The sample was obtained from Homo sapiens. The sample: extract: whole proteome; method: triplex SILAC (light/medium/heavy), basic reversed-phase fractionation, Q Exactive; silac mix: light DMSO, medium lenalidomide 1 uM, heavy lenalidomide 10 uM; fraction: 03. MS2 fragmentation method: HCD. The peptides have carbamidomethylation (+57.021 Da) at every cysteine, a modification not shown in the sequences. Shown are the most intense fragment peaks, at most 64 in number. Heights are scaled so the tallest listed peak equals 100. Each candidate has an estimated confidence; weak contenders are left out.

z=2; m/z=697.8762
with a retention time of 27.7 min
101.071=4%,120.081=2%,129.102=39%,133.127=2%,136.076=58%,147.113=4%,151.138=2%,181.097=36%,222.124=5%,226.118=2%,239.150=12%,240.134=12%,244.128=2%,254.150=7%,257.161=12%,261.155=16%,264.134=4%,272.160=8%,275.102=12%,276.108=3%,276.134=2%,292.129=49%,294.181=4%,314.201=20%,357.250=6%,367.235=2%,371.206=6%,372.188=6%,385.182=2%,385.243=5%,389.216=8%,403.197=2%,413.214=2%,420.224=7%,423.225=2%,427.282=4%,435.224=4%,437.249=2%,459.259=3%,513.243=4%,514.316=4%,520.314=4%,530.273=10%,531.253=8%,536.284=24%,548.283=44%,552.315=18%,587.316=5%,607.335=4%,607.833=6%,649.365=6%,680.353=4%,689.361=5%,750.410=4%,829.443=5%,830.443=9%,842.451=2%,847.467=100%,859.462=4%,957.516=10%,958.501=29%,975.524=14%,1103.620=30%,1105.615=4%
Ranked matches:
- YQKQPTIFQNK - 0.99
Calculated mass: 1393.7354 Da
Error: +1.8 ppm
Explained intensity: 78%
Backbone bonds with an ion: 9 of 10
Organism: Homo sapiens
Order taken from the database: Y1-Q2
Annotated peaks:
847.467,y7
136.076,immonium Y
292.129,b2
548.283,b4
129.102,y1-H2O
1103.620,y9
958.501,y8-NH3
536.284,y4
552.315,y9²⁺
261.155,y2
975.524,y8
275.102,b2-NH3
257.161,internal QK
957.516,y8-H2O
530.273,b4-H2O
830.443,y7-NH3
389.216,y3
531.253,b4-NH3
420.224,b3
371.206,y3-H2O
372.188,y3-NH3
649.365,y5
607.833,y10-NH3²⁺
587.316,internal PTIFQ
689.361,p-NH3²⁺
750.410,y6
264.134,a2
101.071,immonium Q
607.335,y10-H2O²⁺
147.113,y1
859.462,b7
459.259,internal PTIF
226.118,internal QP
403.197,b3-NH3
244.128,y2-NH3
276.134,internal FQ
120.081,immonium F